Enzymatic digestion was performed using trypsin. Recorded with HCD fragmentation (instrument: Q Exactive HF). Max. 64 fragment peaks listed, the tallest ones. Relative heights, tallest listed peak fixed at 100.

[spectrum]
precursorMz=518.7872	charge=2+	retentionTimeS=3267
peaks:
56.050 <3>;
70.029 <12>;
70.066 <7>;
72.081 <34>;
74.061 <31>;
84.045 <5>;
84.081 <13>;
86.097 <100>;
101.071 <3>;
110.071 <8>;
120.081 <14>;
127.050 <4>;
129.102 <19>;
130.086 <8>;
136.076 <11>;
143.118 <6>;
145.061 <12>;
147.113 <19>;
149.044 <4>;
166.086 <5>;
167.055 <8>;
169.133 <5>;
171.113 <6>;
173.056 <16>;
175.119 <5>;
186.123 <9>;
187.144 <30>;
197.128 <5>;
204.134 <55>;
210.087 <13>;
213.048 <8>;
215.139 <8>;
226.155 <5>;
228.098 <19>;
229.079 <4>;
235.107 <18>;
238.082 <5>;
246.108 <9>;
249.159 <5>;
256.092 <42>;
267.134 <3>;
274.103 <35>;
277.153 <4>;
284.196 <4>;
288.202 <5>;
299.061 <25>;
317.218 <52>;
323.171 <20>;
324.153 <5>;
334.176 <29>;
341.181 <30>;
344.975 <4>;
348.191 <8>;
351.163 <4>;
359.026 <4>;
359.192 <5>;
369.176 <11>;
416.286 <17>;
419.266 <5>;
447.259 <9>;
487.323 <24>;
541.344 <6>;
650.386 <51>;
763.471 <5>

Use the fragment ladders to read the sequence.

The precursor ion at m/z 518.7872 carries charge 2+, so its neutral mass is 1035.560 Da.

y ladder (C-terminus first), start = water + proton (19.018):
y1 147.113: +128.095 = K
y2 204.134: +57.021 = G
y3 317.218: +113.084 = L/I
y4 416.286: +99.068 = V
y5 487.323: +71.037 = A
y6 650.386: +163.063 = Y
y7 763.471: +113.085 = L/I
Between the last y ion and the whole peptide (MH+): 273.10 = a gap (could be S + W, in either order)

b series, reading in from the N-terminus, initial value a proton (1.007):
b2 173.056: +172.049 = a gap (could be D + G, in either order)
b3 274.103: +101.047 = T

Together the steps give {172.049}TLYAVLGK, with each open stretch written as its mass. L = Leu or Ile.

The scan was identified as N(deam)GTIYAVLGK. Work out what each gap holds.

Gap 172.049 -> N(deam)G (172.048)
The peptide's calculated mass is 1035.560 Da.

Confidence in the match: high
Peak identities:
mz,ion
86.097,immonium L/I
204.134,y(2)
317.218,y(3)
650.386,y(6)
256.092,b(3)-H2O
274.103,b(3)
72.081,immonium V
74.061,immonium T
187.144,internal TI-CO
334.176,internal YAV
487.323,y(5)
129.102,y(1)-H2O
147.113,y(1)
235.107,internal YA
416.286,y(4)
173.056,b(2)
84.081,immonium K-NH3
145.061,a(2)
136.076,immonium Y
369.176,b(4)-H2O
186.123,y(2)-H2O
246.108,a(3)
447.259,internal IYAV
130.086,y(1)-NH3
348.191,internal IYA
215.139,internal TI
143.118,internal AV-CO
171.113,internal AV
763.471,y(7)
249.159,internal IY-CO
197.128,internal TI-H2O
277.153,internal IY
284.196,internal AVL